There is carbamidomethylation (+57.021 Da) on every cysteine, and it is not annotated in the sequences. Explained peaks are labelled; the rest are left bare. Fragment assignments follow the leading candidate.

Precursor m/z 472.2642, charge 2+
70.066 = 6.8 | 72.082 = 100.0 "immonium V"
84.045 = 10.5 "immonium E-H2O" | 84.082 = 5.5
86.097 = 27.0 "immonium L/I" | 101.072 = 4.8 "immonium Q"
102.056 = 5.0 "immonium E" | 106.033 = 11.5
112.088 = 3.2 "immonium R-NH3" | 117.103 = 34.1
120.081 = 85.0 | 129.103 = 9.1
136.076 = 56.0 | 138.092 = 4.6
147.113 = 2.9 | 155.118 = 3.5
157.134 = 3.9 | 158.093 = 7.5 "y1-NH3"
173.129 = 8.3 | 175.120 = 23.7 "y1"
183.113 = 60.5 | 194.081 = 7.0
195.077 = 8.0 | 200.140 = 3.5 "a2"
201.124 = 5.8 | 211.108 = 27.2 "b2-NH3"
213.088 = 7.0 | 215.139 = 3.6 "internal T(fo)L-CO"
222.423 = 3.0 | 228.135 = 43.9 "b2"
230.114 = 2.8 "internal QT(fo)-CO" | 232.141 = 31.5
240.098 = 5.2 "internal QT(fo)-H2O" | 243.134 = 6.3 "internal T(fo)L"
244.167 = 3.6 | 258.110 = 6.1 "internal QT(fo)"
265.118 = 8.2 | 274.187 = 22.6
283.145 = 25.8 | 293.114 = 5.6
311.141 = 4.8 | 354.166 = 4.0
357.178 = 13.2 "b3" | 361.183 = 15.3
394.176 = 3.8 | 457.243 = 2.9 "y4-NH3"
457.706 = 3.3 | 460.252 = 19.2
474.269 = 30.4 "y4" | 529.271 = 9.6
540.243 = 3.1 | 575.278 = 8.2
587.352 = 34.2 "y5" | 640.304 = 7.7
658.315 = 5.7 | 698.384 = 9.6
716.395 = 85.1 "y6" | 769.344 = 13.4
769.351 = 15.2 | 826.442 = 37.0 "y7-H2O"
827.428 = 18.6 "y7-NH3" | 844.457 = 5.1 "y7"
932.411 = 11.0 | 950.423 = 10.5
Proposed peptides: {"VQT(fo)LVEAR": "medium", "QVT(fo)LVEAR": "very low"}
The peaks leave doubt about the order of one residue pair.

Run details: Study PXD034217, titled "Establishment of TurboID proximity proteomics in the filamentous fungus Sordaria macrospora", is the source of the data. The sample was sourced from Sordaria macrospora. The proteins had been digested by trypsin. The peptides were measured on Q Exactive HF. Processing: isotope clusters collapsed and converted to charge 1; other peaks left as measured.